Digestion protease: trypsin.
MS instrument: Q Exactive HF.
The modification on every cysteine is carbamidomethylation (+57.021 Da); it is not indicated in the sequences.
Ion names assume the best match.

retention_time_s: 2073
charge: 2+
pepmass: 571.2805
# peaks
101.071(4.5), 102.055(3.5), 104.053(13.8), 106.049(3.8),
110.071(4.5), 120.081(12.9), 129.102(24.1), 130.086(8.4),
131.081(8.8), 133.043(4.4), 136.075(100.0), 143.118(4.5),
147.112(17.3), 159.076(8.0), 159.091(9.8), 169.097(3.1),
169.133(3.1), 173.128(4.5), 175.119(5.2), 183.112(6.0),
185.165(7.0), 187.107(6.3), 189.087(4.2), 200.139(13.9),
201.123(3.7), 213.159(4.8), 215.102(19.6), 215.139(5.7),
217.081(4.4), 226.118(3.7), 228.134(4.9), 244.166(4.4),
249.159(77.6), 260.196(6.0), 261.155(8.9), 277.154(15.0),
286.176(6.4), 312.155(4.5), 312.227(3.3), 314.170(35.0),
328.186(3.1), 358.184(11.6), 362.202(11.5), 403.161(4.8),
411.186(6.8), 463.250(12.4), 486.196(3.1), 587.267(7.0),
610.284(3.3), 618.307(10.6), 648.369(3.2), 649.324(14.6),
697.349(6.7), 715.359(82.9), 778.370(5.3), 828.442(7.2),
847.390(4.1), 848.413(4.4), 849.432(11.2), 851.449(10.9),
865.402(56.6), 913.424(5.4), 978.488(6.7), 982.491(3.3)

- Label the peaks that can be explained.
  - imm E, 102.055
- y1-H2O, 129.102
- y1-NH3, 130.086
- imm Y, 136.075
- y1, 147.112
- imm W, 159.091
- int. LS-CO, 173.128
- int. LS-H2O, 183.112
- int. SE-CO, 189.087
- int. LS, 201.123
- int. SE, 217.081
- a2, 249.159
- y2, 261.155
- b2, 277.154
- y3, 362.202
- int. SEW, 403.161
- y4, 463.250
- y5, 649.324
- y6, 778.370
- y7-H2O, 847.390
- y7, 865.402
- y8, 978.488

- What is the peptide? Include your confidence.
  1. YLSEWTTNK (secure, 99%)